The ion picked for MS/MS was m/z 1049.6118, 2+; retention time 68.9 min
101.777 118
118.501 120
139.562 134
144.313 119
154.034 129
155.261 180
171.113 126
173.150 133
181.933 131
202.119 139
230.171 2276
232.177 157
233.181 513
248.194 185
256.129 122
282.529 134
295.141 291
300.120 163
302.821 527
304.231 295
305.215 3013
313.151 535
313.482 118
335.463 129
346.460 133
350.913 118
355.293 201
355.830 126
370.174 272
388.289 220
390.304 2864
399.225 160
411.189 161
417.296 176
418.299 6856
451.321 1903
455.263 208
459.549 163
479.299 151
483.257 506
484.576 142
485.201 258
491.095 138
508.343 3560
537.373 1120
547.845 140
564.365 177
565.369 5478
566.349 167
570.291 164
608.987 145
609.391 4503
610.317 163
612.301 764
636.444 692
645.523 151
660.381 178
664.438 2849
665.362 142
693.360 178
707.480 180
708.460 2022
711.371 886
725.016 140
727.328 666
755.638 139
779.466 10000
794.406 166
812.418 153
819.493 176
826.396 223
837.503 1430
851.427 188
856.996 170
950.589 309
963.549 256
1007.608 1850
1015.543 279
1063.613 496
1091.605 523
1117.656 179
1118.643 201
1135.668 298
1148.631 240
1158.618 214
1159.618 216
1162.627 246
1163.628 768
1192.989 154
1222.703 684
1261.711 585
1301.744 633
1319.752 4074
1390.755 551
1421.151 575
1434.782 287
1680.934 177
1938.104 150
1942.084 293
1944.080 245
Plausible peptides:
1. (+304.21)-LFVDPSQGLEVTGK(+304.21) - very strong, 99%
PTMs: a TMTpro tag on the N-terminus and a TMTpro tag on K14; Elemental formula: C83[13C]14H158N18[15N]4O28; Intensity explained: 80%; Observed mass: 2097.209 Da; Order taken from the database: none
Marked peaks: internal GL = 171.113, internal PSQ-H2O = 295.141, internal DPS = 300.120, whole tag = 305.215, internal PSQ = 313.151, internal PSQG = 370.174, a1 = 390.304, internal GLEV = 399.225, b1 = 418.299, y1 = 451.321, internal PSQGL = 483.257, y2 = 508.343, a2 = 537.373, b2 = 565.369, y3 = 609.391, internal PSQGLE = 612.301, a3 = 636.444, y10 2+ = 660.381, b3 = 664.438, y4 = 708.460, b4 = 779.466, y5-H2O = 819.493, y5 = 837.503, y6 = 950.589, b6 = 963.549, y7 = 1007.608, a7 = 1063.613, b7 = 1091.605, y8-H2O = 1117.656, y8-NH3 = 1118.643, y8 = 1135.668, b8 = 1148.631, y9 = 1222.703, b9 = 1261.711, y10-H2O = 1301.744, y10 = 1319.752, b10 = 1390.755, y11 = 1434.782

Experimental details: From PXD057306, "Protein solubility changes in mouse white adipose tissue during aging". Sample origin: Mus musculus. The study examines how protein solubility (the insoluble proteome) changes in mouse white adipose tissue with aging. Soluble and insoluble tissue fractions were labeled with 18-plex TMT, pooled into one mix, and analyzed as a series of basic pH reverse phase fractions. Experimental condition: run type: fraction series; material: white adipose tissue; fraction: basic pH reverse phase fraction 40. Proteins were digested with trypsin. The fragmentation method was HCD, and the measurements were made on Q Exactive HF.